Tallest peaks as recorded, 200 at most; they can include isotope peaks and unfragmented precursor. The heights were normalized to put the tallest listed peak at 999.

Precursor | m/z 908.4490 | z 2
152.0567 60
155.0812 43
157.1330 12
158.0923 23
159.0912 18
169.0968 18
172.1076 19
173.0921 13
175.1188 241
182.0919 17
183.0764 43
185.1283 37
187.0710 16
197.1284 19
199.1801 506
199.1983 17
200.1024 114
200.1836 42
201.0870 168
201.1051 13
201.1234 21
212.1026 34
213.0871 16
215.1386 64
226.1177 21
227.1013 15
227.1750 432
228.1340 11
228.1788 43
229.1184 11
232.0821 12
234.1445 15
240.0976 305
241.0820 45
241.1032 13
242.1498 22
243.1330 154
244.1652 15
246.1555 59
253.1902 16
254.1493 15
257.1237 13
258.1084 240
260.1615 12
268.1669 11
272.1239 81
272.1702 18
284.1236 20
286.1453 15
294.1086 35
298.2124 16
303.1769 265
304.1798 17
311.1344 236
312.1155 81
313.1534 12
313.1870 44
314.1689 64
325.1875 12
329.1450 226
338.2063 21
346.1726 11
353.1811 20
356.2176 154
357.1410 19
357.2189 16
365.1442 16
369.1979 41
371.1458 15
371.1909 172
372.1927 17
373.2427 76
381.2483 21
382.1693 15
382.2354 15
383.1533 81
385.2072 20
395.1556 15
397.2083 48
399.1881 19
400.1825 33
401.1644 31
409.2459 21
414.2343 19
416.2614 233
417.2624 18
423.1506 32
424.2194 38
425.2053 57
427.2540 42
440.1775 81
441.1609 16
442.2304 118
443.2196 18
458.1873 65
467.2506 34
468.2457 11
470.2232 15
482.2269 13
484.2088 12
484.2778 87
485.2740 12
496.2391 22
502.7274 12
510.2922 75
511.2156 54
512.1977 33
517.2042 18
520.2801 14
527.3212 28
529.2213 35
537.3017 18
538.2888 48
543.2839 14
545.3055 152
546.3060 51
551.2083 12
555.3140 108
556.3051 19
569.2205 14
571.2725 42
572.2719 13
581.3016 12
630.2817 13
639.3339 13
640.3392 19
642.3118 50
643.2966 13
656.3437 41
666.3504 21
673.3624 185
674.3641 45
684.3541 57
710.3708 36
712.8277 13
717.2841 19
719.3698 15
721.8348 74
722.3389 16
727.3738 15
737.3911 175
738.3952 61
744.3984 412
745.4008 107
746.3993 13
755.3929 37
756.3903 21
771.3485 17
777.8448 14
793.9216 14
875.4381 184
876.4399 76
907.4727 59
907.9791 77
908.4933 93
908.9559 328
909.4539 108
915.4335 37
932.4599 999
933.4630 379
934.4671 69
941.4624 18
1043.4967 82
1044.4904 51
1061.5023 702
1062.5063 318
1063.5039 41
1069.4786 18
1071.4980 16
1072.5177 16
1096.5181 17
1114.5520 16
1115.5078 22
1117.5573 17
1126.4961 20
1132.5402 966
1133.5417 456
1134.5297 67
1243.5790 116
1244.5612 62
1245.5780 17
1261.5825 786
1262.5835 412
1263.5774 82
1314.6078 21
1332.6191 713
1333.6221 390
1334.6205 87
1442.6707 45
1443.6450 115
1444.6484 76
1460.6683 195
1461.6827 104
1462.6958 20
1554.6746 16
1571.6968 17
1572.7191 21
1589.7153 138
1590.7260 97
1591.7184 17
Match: LLEQAEAEGMAQELGAR, probability 99%
Chemical formula: C75H126N22O28S
Calculated monoisotopic mass: 1814.8833 Da
Share of listed intensity explained: 80%
Cleavages seen: 15 of 16
Source protein: Phosphoadenosine phosphosulfate reductase (SPO2652, Q5LQ44)
Neutral mass: 1814.883 Da
Residues the ladder does not order: none
Assigned peaks: 932.46 is y9 | 1132.54 is y11 | 1261.58 is y12 | 1332.62 is y13 | 1061.50 is y10 | 199.18 is a2 | 1133.54 is y11 iso1 | 227.18 is b2 | 744.40 is y7 | 1262.58 is y12 iso1 | 1333.62 is y13 iso1 | 933.46 is y9 iso1 | 1062.51 is y10 iso1 | 240.10 is internal EQ-H2O | 303.18 is y3 | 175.12 is y1 | 258.11 is internal EQ | 311.13 is internal EQA-H2O | 416.26 is y4 | 329.15 is internal EQA | 1460.67 is y14 | 673.36 is y6 | 875.44 is y8 | 371.19 is internal LEQ | 201.09 is internal AE | 356.22 is b3 | 243.13 is internal LE | 545.31 is y5 | 1589.72 is y15 | 442.23 is internal LEQA | 1243.58 is y12-H2O | 1443.65 is y14-NH3 | 200.10 is internal QA | 555.31 is b5 | 745.40 is y7 iso1 | 1461.68 is y14 iso1 | 1590.73 is y15 iso1 | 1334.62 is y13 iso2 | 484.28 is b4 | 1043.50 is y10-H2O | 1263.58 is y12 iso2 | 272.12 is internal AEA | 876.44 is y8 iso1 | 1444.65 is y14-NH3 iso1 | 721.83 is y14-H2O++ | 934.47 is y9 iso2 | 458.19 is internal EQAE | 215.14 is internal LE-CO | 1244.56 is y12-NH3 | 246.16 is y2 | 684.35 is b6 | 546.31 is y5 iso1 | 538.29 is b5-NH3 | 1442.67 is y14-H2O | 674.36 is y6 iso1 | 183.08 is internal AE-H2O | 228.18 is b2 iso1 | 200.18 is a2 iso1 | 1063.50 is y10 iso2 | 915.43 is y9-NH3 | 755.39 is b7 | 467.25 is b4-NH3 | 400.18 is internal QAEA | 401.16 is internal AEAE | 527.32 is a5 | 158.09 is y1-NH3 | 242.15 is internal LGA | 1115.51 is y11-NH3 | 1314.61 is y13-H2O | 756.39 is b7 iso1 | 666.35 is b6-H2O | 338.21 is b3-H2O | 1462.70 is y14 iso2 | 353.18 is internal LEQ-H2O | 172.11 is internal QA-CO | 537.30 is b5-H2O | 417.26 is y4 iso1 | 941.46 is b9 | 372.19 is internal LEQ iso1 | 304.18 is y3 iso1 | 1571.70 is y15-H2O | 1591.72 is y15 iso2 | 187.07 is internal EG | 722.34 is y14-H2O++ iso1 | 357.22 is b3 iso1 | 727.37 is y7-NH3 | 201.11 is internal QA iso1 | 173.09 is internal AE-CO | 746.40 is y7 iso2 | 241.10 is internal EQ-H2O iso1

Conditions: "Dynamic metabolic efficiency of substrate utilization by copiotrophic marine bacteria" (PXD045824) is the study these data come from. The study covers Alteromonas macleodii and Ruegeria pomeroyi DSS-3. The sample: strain: DSS-3; material: cells; medium: glucose + acetate. Enzymatic digestion was performed using trypsin. What were the spectra measured on? Orbitrap Fusion.